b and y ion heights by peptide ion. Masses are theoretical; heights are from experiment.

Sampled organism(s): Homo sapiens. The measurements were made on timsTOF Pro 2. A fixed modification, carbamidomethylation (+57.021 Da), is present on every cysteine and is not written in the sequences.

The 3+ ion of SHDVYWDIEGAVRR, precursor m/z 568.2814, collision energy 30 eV
340.125 : 30% (b3)
344.198 : 57% (y6^2)
439.194 : 12% (b4)
458.254 : 21% (y8^2)
501.326 : 24% (y4)
551.294 : 22% (y9^2)
558.347 : 31% (y5)
602.257 : 35% (b5)
632.825 : 100% (y10^2)
682.359 : 34% (y11^2)
687.390 : 30% (y6)
739.873 : 46% (y12^2)
1101.580 : 24% (y9)

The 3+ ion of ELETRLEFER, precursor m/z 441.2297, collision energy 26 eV
425.233 : 32% (y6^2)
451.230 : 74% (y3)
475.756 : 40% (y7^2)
540.278 : 100% (y8^2)
580.273 : 26% (y4)
596.820 : 54% (y9^2)
693.357 : 43% (y5)
742.409 : 33% (b6)
1018.520 : 5% (b8)

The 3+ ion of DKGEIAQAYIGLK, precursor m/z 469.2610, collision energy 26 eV
260.197 : 35% (y2)
307.661 : 34% (b6^2)
317.218 : 84% (y3)
396.734 : 17% (y7^2)
430.193 : 23% (b4)
430.302 : 72% (y4)
543.277 : 100% (b5)
545.282 : 18% (b10^2)
593.366 : 63% (y5)
614.314 : 42% (b6)
664.403 : 95% (y6)
742.373 : 40% (b7)
792.461 : 45% (y7)
813.410 : 19% (b8)
863.499 : 22% (y8)
976.473 : 7% (b9)
1146.579 : 4% (b11)

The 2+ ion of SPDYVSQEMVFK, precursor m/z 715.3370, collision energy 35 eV
463.182 : 57% (b4)
649.283 : 100% (b6)
781.391 : 44% (y6)
868.423 : 44% (y7)
967.492 : 61% (y8)
1037.424 : 70% (b9)
1245.582 : 63% (y10)

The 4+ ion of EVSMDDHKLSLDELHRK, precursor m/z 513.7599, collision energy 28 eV
277.182 : 45% (y4^2)
303.214 : 28% (y2)
316.150 : 28% (b3)
440.273 : 72% (y3)
499.275 : 28% (y8^2)
528.245 : 4% (b9^2)
553.357 : 61% (y4)
555.817 : 40% (y9^2)
571.761 : 5% (b10^2)
619.864 : 53% (y10^2)
677.245 : 9% (b6)
682.399 : 100% (y5)
688.394 : 32% (y11^2)
745.907 : 42% (y12^2)
797.426 : 77% (y6)
803.421 : 62% (y13^2)
910.510 : 29% (y7)
912.457 : 32% (y15^2)
997.543 : 43% (y8)
1055.483 : 17% (b9)
1110.627 : 14% (y9)
1238.722 : 24% (y10)
1375.781 : 9% (y11)

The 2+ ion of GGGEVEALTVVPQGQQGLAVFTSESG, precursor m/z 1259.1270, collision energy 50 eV
292.114 : 32% (y3)
400.183 : 44% (b5)
480.194 : 46% (y5)
529.225 : 27% (b6)
600.262 : 30% (b7)
627.262 : 61% (y6)
713.346 : 54% (b8)
726.330 : 31% (y7)
797.368 : 35% (y8)
814.394 : 39% (b9)
910.452 : 33% (y9)
913.463 : 54% (b10)
967.473 : 20% (y10)
1012.531 : 100% (b11)
1095.532 : 18% (y11)
1109.584 : 40% (b12)
1237.642 : 26% (b13)
1280.612 : 33% (y13)
1505.723 : 48% (y15)
1604.792 : 16% (y16)

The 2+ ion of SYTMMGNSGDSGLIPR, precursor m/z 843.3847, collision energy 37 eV
272.172 : 45% (y2)
352.150 : 79% (b3)
385.256 : 69% (y3)
483.191 : 43% (b4)
498.340 : 39% (y4)
555.361 : 91% (y5)
614.231 : 46% (b5)
642.393 : 66% (y6)
671.253 : 77% (b6)
757.420 : 55% (y7)
785.296 : 25% (b7)
814.442 : 76% (y8)
872.328 : 35% (b8)
901.474 : 100% (y9)
929.349 : 51% (b9)
1015.517 : 50% (y10)
1072.538 : 51% (y11)
1203.579 : 84% (y12)
1301.514 : 44% (b13)
1334.619 : 62% (y13)
1414.598 : 34% (b14)
1435.667 : 20% (y14)

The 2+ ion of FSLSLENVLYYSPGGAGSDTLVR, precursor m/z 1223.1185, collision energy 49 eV
274.187 : 73% (y2)
387.271 : 48% (y3)
435.224 : 29% (b4)
488.319 : 24% (y4)
548.308 : 36% (b5)
677.350 : 35% (b6)
747.400 : 17% (y7)
791.393 : 16% (b7)
818.437 : 62% (y8)
875.458 : 40% (y9)
890.462 : 43% (b8)
932.480 : 20% (y10)
1003.546 : 25% (b9)
1029.532 : 54% (y11)
1116.564 : 100% (y12)
1166.609 : 28% (b10)
1279.628 : 57% (y13)
1329.672 : 13% (b11)
1416.705 : 5% (b12)
1442.691 : 40% (y14)
1555.775 : 26% (y15)
1654.844 : 20% (y16)
1698.837 : 6% (b16)